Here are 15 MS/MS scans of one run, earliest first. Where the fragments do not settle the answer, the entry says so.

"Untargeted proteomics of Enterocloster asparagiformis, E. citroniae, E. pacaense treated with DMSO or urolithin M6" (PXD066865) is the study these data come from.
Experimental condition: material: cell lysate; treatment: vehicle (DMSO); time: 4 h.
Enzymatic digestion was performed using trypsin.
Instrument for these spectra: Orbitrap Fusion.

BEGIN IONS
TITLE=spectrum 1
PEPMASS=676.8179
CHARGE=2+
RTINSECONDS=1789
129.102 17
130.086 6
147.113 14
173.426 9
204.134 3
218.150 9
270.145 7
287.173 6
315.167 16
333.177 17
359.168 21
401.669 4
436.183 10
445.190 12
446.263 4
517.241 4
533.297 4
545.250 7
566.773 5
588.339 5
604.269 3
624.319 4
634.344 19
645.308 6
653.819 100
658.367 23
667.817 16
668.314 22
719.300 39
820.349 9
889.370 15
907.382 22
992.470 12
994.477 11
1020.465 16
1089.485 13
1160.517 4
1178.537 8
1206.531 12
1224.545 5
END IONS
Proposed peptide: RSDSASDTSIS[+27.9949]AK
Chance of being right: 90%
Alternatives: none in contention
Precursor neutral mass: 1351.621 Da
Stretches of unproven order: R1-D3, S4-A5
Peak annotations:
y1-H2O	129.10
y1-NH3	130.09
y1	147.11
y2	218.15
y3-H2O	315.17
y3	333.18
b3	359.17
b8-H2O(2+)	401.67
b9-H2O(2+)	445.19
y4	446.26
b5	517.24
y5	533.30
b6	604.27
y6	634.34
parent-H2O(2+)	667.82
parent-NH3(2+)	668.31
b7	719.30
b8	820.35
b9-H2O	889.37
b9	907.38
a10	992.47
y10	994.48
b10	1020.47
y12-H2O	1178.54
b12	1206.53

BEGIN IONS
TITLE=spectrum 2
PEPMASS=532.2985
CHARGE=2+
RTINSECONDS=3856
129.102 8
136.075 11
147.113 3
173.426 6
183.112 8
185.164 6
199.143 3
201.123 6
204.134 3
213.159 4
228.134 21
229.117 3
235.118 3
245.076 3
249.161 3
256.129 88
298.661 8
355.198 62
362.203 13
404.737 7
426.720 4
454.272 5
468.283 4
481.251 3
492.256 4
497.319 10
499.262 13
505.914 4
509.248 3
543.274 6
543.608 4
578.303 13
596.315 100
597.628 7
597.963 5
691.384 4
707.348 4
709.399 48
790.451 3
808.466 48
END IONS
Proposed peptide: [+27.9949]-GAVVLPHGTGK
Chance of being right: 90%
Alternatives: none in contention
Precursor neutral mass: 1062.582 Da
Stretches of unproven order: G1-A2, G8-T9
Peak annotations:
y1-H2O	129.10
y1	147.11
internal-VL-CO	185.16
internal-VV	199.14
y2	204.13
internal-VL	213.16
a3	228.13
internal-PH	235.12
b3	256.13
y6(2+)	298.66
b4	355.20
y4	362.20
y8(2+)	404.74
y9(2+)	454.27
b5	468.28
y5-H2O	481.25
y5	499.26
y6-H2O	578.30
y6	596.32
y7-H2O	691.38
y7	709.40
y8-H2O	790.45
y8	808.47

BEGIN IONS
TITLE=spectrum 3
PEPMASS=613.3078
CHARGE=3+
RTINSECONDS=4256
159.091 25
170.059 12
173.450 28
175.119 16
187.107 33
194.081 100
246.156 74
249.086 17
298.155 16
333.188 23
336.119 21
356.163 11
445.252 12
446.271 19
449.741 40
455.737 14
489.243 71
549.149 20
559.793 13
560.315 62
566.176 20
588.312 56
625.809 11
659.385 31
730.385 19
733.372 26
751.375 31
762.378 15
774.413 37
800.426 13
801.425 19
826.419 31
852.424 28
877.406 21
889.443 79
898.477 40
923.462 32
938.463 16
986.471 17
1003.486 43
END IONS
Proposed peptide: WK[+58.0055]DEGIKATYVGADAR
Chance of being right: 55%
Alternatives: WKDEGIK[+58.0055]ATYVGADAR, 20%
Precursor neutral mass: 1836.902 Da
Peak annotations (first sequence):
W immonium	159.09
y1	175.12
y2	246.16
b2-NH3	356.16
y5	489.24
y6	588.31
b10(2+)	625.81
y14(2+)	733.37
y7	751.38
y15(2+)	826.42
y8	852.42
y9	923.46

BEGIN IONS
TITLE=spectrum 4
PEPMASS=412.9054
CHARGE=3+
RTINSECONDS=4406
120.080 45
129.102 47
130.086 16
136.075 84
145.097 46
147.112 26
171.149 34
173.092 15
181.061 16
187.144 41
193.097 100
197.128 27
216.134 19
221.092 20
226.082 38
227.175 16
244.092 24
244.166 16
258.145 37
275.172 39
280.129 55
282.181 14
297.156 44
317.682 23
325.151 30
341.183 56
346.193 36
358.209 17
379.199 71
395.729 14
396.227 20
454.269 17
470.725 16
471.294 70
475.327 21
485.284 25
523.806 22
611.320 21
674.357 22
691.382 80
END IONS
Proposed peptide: TAQAFELLSKK isolated at M+1
Chance of being right: 55%
Alternatives: none in contention
Precursor neutral mass: 1235.694 Da (M+1 peak)
Peak annotations:
F immonium	120.08
y1-H2O	129.10
y1-NH3	130.09
a2	145.10
y1	147.11
b2	173.09
y4	475.33
y9-NH3(2+)	523.81

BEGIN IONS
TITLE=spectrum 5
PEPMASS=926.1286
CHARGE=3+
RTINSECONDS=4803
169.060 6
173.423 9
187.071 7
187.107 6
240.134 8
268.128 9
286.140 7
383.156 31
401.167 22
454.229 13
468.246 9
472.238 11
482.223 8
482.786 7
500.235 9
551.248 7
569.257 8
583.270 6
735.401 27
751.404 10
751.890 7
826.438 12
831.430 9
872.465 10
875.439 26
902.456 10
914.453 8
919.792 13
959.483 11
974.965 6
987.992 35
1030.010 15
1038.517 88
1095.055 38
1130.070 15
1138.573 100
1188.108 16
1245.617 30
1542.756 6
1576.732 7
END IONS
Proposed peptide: EGVDVSITGNSTNPTRFQHPVAGTYK isolated at M+1
Chance of being right: 99%
Alternatives: none in contention
Precursor neutral mass: 2775.364 Da (M+1 peak)
Stretches of unproven order: E1-G2, S11-N13, P14-Q18, P20-A22, G23-K26
Peak annotations:
b2-H2O	169.06
b2	187.07
internal-VS	187.11
b3-H2O	268.13
b3	286.14
b4-H2O	383.16
b4	401.17
y4	468.25
a5	472.24
b5-H2O	482.22
b5	500.24
b6-H2O	569.26
y7	735.40
y13(2+)	751.40
y8	872.47
y16(2+)	902.46
parent-H2O(3+)	919.79
y17(2+)	959.48
y18(2+)	987.99
y19-NH3(2+)	1030.01
y19(2+)	1038.52
y20(2+)	1095.06
y21-NH3(2+)	1130.07
y21(2+)	1138.57
y22(2+)	1188.11
y23(2+)	1245.62

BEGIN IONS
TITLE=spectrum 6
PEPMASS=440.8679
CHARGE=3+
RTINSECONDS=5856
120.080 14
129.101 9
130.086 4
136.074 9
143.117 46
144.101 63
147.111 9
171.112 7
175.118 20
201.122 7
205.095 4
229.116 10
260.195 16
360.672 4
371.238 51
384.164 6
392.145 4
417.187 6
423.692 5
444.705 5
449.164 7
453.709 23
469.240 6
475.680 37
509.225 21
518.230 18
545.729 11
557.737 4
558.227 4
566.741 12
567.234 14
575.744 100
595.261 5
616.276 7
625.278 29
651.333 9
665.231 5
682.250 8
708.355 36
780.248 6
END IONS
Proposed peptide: AVDEWVPDPVR plus a calcium ion in place of two protons (+37.947 Da), site not determined
Chance of being right: 90%
Alternatives: none in contention
Precursor neutral mass: 1319.582 Da
Peak annotations:
a2	143.12
b2	171.11
y1	175.12
y6(2+)	360.67
y3	371.24
y9(3+)	384.16
y10(3+)	417.19
y7-H2O(2+)	444.71
y7(2+)	453.71
y8-H2O(2+)	509.23
y8(2+)	518.23
y9-H2O(2+)	566.74
y9-NH3(2+)	567.23
y9(2+)	575.74
y10-H2O(2+)	616.28
y10(2+)	625.28

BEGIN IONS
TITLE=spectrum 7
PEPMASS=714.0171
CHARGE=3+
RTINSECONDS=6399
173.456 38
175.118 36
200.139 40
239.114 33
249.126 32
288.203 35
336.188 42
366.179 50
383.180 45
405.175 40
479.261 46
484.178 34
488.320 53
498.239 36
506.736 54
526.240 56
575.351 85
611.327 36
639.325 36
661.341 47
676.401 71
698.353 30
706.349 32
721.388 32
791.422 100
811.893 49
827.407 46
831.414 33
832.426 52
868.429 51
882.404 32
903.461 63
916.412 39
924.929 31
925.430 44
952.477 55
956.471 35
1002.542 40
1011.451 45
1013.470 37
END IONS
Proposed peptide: FEQITEAN[+0.9840]GFVASYIHAGGK
Chance of being right: 80%
Alternatives: none in contention
Precursor neutral mass: 2139.029 Da
Peak annotations:
a2	249.13
b3	405.18
y16(2+)	811.89
y8	832.43
y17(2+)	868.43
y9	903.46
b8-H2O	916.41
y10	1002.54

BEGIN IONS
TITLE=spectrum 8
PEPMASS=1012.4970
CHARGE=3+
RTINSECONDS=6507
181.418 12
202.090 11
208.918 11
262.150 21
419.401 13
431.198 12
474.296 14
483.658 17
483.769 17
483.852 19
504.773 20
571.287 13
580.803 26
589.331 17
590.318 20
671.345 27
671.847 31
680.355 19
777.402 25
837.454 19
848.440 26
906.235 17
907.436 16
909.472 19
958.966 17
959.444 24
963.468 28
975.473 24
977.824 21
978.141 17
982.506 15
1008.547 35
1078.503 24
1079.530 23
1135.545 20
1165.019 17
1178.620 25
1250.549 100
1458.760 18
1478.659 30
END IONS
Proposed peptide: LLTHGTQSAVSTYVVDLN[+0.9840]GDDASTDLVSR
Chance of being right: 40%
Alternatives: none in contention
Precursor neutral mass: 3034.469 Da
Peak annotations:
y2	262.15
y4	474.30
b10(2+)	504.77
y5	589.33
b13-H2O(2+)	671.35
b13-NH3(2+)	671.85
b13(2+)	680.36
y7	777.40
y8	848.44
b9	909.47
y9	963.47
b10	1008.55
y10	1078.50
y11	1135.55
b12-H2O	1178.62
y12	1250.55
b14	1458.76
y14	1478.66

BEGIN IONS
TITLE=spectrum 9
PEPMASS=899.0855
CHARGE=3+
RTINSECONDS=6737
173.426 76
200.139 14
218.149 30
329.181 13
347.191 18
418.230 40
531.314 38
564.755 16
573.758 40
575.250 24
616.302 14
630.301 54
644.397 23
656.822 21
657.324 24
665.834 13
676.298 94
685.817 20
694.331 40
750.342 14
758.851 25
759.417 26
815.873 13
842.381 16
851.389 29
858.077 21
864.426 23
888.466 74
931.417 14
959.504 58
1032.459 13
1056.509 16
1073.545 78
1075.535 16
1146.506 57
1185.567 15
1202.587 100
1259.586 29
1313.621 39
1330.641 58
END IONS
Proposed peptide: none found
Precursor neutral mass: 2694.235 Da

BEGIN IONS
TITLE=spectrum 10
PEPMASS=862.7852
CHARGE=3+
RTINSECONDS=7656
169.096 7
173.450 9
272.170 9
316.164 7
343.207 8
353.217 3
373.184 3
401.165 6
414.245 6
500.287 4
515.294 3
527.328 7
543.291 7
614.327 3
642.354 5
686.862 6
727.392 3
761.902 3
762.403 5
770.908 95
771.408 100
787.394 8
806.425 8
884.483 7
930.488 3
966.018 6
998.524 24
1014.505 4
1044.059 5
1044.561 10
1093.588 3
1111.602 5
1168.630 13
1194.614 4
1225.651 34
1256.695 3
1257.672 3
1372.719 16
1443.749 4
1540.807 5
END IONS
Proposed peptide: PTSDVGVAGAQAYILEKVPEWVEK
Chance of being right: 90%
Alternatives: none in contention
Precursor neutral mass: 2585.334 Da
Termini: one end was not made by the enzyme
Stretches of unproven order: P1-T2, S3-D4, G6-V7, G9-I14, E16-V18, P19-K24
Peak annotations:
b4	401.17
y4-H2O	543.29
y6	787.39
y16(2+)	930.49
y17(2+)	966.02
y19(2+)	1044.06
y19(2+)+i	1044.56
y20(2+)	1093.59
y22(2+)	1194.61
y10	1256.70
b15	1443.75

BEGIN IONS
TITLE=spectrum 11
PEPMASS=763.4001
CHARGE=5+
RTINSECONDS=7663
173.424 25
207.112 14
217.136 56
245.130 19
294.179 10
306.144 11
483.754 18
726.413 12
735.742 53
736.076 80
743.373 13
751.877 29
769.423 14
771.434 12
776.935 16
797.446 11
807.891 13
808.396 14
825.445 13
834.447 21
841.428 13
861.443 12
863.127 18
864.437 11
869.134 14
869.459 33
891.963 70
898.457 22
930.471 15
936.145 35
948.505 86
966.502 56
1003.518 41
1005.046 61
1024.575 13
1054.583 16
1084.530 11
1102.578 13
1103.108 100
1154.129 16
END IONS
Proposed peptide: AAYSSGKPALGVGAGNTPVIIDDTADIRMAVN[+0.9840]SIIHSK isolated at M+2
Chance of being right: 20%
Alternatives: AAYSSGKPALGVGAGN[+0.9840]TPVIIDDTADIRMAVNSIIHSK isolated at M+2, 10%
Precursor neutral mass: 3811.964 Da (M+2 peak)
Peak annotations (first sequence):
b3	306.14
b17-NH3(2+)	743.37
b17(2+)	751.88
y14-H2O(2+)	769.42
b19-NH3(2+)	841.43
b11	1003.52
b12	1102.58

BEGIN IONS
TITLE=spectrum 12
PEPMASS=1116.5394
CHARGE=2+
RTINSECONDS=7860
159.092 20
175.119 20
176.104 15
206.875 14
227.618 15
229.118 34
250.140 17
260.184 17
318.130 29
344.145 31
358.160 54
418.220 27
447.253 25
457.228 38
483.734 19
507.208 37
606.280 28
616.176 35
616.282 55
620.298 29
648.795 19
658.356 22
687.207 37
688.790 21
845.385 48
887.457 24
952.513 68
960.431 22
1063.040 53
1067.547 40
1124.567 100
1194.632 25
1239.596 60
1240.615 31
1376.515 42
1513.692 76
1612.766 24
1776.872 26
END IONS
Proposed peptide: IDEVYVC[+58.0055]LDGPVFNYTQAK
Chance of being right: 90%
Alternatives: none in contention
Precursor neutral mass: 2231.064 Da
Peak annotations:
b2	229.12
internal-DEV	344.15
b3	358.16
y4	447.25
b4	457.23
internal-DEVY	507.21
b5	620.30
y9	1067.55
y10	1124.57
y11	1239.60
y13	1513.69
y14	1612.77

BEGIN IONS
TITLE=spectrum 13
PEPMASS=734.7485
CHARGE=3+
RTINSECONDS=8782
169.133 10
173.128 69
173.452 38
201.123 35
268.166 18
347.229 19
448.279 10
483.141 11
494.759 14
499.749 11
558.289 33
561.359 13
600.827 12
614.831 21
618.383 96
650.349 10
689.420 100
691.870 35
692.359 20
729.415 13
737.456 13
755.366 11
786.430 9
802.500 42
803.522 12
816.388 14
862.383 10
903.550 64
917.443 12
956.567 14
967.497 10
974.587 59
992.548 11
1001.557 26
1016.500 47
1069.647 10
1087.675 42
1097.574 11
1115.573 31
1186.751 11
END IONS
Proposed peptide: SLGSN[+0.9840]NKTNVVLATLAGLTSLK
Chance of being right: 35%
Alternatives: SLGSNN[+0.9840]KTNVVLATLAGLTSLK, 35%; SLGSNNKTN[+0.9840]VVLATLAGLTSLK, 25%
Precursor neutral mass: 2201.224 Da
Peak annotations (first sequence):
a2	173.13
b2	201.12
y3	347.23
y4	448.28
b10-H2O(2+)	499.75
b11(2+)	558.29
y5	561.36
b12(2+)	614.83
y6	618.38
b13(2+)	650.35
y7	689.42
b14-H2O(2+)	691.87
b14-NH3(2+)	692.36
y8	802.50
y9	903.55
b9	917.44
y10-H2O	956.57
y10	974.59
y20-H2O(2+)	992.55
y20(2+)	1001.56
b10	1016.50
y11	1087.68
b11-H2O	1097.57
b11	1115.57
y12	1186.75

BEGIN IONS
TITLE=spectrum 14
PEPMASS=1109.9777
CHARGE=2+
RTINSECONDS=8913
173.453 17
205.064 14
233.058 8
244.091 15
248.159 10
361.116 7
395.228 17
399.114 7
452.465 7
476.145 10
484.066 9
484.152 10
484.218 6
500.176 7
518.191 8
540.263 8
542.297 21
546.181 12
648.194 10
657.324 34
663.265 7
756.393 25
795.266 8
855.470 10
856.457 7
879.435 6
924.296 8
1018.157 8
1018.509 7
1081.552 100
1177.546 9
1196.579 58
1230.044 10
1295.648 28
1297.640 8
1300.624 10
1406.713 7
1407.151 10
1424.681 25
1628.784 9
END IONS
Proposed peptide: AC[+58.0055]QDN[+0.9840]GFEVDPEVVDFFTK
Chance of being right: 90%
Alternatives: none in contention
Precursor neutral mass: 2217.941 Da
Peak annotations:
a2	205.06
b2	233.06
internal-QD	244.09
y2	248.16
b3	361.12
y3	395.23
b4	476.15
internal-PEVVD	540.26
y4	542.30
b6	648.19
y5	657.32
y6	756.39
b7	795.27
y7	855.47
b8	924.30
y9	1081.55
y10	1196.58
y11	1295.65
y12	1424.68
y14	1628.78

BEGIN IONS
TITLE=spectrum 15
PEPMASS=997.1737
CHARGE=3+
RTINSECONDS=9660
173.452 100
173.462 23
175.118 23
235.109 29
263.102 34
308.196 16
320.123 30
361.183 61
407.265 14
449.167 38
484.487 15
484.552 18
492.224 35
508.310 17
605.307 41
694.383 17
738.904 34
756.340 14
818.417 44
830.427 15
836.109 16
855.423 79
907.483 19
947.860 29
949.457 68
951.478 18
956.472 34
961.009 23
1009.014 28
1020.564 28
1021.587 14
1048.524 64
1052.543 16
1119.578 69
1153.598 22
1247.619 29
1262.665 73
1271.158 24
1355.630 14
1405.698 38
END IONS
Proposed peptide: DFGEPPLVTP[+15.9949]SSQIVGTQAVMNVIMGER isolated at M+1
Chance of being right: 85%
Alternatives: none in contention
Precursor neutral mass: 2988.499 Da (M+1 peak)
Stretches of unproven order: D1-F2, P5-V8, P10-V15, G16-T17, Q18-A19, N22-V23, G26-E27
Peak annotations:
y1	175.12
a2	235.11
b2	263.10
internal-PPL	308.20
b3	320.12
y3	361.18
internal-PPLV	407.27
b4	449.17
y4	492.22
internal-PPLVT	508.31
y5	605.31
y7	818.42
b8	855.42
y8	949.46
y18-H2O(2+)	951.48
b9	956.47
y9	1048.52
y11	1247.62
y13	1405.70